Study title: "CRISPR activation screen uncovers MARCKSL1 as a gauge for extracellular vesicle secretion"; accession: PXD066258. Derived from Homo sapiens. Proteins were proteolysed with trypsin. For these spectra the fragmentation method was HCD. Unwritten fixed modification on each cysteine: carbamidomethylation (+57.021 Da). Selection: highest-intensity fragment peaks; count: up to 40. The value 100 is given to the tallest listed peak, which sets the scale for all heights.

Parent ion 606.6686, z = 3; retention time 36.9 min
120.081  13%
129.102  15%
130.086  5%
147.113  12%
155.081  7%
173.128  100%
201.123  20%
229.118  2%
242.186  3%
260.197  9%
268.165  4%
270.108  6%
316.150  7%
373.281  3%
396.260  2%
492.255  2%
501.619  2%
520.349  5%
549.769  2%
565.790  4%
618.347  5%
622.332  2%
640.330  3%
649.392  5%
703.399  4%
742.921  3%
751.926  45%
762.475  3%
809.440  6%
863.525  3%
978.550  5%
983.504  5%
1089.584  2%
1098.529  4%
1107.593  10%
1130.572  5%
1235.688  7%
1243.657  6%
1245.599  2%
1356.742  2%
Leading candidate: SIDPGLKEDTLQ(deam)FLIK (almost certain)
Molecular formula: C83H136N18O27; Monoisotopic mass: 1816.9822 Da; Error: +1.0 ppm; Bond coverage: 13 of 15; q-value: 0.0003; Source protein: Condensin complex subunit 1 (NCAPD2, Q15021); Taxon: Homo sapiens; Precursor neutral mass: 1816.984 Da; Residues the ladder does not order: S1-I2, G5-L6
Peak identities:
120.081  13% <immonium F>
129.102  15% <y1-H2O>
130.086  5% <y1-NH3>
147.113  12% <y1>
155.081  7% <int PG>
173.128  100% <a2>
201.123  20% <b2>
229.118  2% <int ID>
242.186  3% <y2-H2O>
260.197  9% <y2>
268.165  4% <int PGL>
270.108  6% <int DPG>
316.150  7% <b3>
373.281  3% <y3>
396.260  2% <int PGLK>
492.255  2% <unknown>
501.619  2% <y13³⁺>
520.349  5% <y4>
549.769  2% <unknown>
565.790  4% <unknown>
618.347  5% <y10²⁺>
622.332  2% <unknown>
640.330  3% <int PGLKED>
649.392  5% <y5>
703.399  4% <y12²⁺>
742.921  3% <y13-H2O²⁺>
751.926  45% <y13²⁺>
762.475  3% <y6>
809.440  6% <y14²⁺>
863.525  3% <y7>
978.550  5% <y8>
983.504  5% <unknown>
1089.584  2% <y9-H2O>
1098.529  4% <unknown>
1107.593  10% <y9>
1130.572  5% <unknown>
1235.688  7% <y10>
1243.657  6% <unknown>
1245.599  2% <unknown>
1356.742  2% <unknown>